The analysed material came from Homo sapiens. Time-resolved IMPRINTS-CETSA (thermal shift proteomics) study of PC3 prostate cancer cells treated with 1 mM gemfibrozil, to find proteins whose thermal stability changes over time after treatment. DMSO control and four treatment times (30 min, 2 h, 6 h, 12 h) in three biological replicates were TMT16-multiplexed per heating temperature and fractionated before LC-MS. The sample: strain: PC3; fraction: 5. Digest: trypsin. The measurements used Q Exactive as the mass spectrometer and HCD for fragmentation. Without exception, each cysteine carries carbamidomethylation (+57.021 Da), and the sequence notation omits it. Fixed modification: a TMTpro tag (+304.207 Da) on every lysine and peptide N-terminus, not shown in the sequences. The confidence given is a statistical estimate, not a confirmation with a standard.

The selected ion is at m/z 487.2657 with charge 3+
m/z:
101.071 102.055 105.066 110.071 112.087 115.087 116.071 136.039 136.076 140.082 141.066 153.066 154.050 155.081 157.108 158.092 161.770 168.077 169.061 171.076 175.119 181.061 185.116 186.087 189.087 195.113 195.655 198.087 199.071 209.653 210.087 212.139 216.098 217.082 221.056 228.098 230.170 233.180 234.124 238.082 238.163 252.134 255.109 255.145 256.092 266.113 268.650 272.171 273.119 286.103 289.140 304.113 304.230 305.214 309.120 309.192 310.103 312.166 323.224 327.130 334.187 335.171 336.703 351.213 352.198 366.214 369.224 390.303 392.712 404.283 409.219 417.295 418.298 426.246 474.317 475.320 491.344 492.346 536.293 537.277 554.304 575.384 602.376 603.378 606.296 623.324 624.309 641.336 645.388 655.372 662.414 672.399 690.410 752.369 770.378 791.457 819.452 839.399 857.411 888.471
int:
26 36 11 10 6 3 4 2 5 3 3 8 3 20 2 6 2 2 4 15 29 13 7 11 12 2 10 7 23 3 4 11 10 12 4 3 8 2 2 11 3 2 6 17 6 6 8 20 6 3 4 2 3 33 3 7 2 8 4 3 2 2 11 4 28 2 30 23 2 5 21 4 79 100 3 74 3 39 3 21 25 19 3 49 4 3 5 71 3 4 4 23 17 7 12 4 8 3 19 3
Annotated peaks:
ion	m/z
y_1 +R	175.12
y_2 +P	272.17
y_3 +P	369.22
y_3++	185.12
y_4 +G	426.25
y_5 +Q	554.30
y_6 +S	641.34
y_7 +E	770.38
y_8 +S	857.41
b_1 +L	418.30
b_2 +G	475.32
b_3 +Q	603.38
b_4 +S	690.41
b_5 +E	819.45
y_1-H2O	157.11
y_1-NH3	158.09
y_2-NH3	255.15
y_3-H2O	351.21
y_3-NH3	352.20
y_4-NH3	409.22
y_5-NH3	537.28
y_6-H2O	623.32
y_6-NH3	624.31
y_6-H2O++	312.17
y_7-H2O	752.37
y_8-H2O	839.40
b_4-H2O	672.40
b_6-H2O	888.47
a_1	390.30
a_3	575.38
a_4	662.41
a_5	791.46
int GP	155.08
int GQ	186.09
int SE-CO	189.09
int PP	195.11
int QS-H2O	198.09
int SE-H2O	199.07
int QS	216.10
int SE	217.08
int GPP	252.13
int GQS-H2O	255.11
int GQS	273.12
int SES-H2O	286.10
int SES	304.11
imm(Q)	101.07
imm(E)	102.06
imm(R-NH3)	112.09
intact tag	305.21
Peptide candidates: {"LGQSESQGPPR": "confident, 99%"}
Modifications: only the fixed ones
Elemental formula: C55[13C]7H103N17[15N]2O21
Precursor error: +0.1 ppm
Share of listed intensity explained: 77%
Bonds covered: 10 of 10
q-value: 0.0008
From protein: 26S proteasome non-ATPase regulatory subunit 9 (PSMD9, O00233)
Taxon: Homo sapiens
Measured neutral mass: 1458.775 Da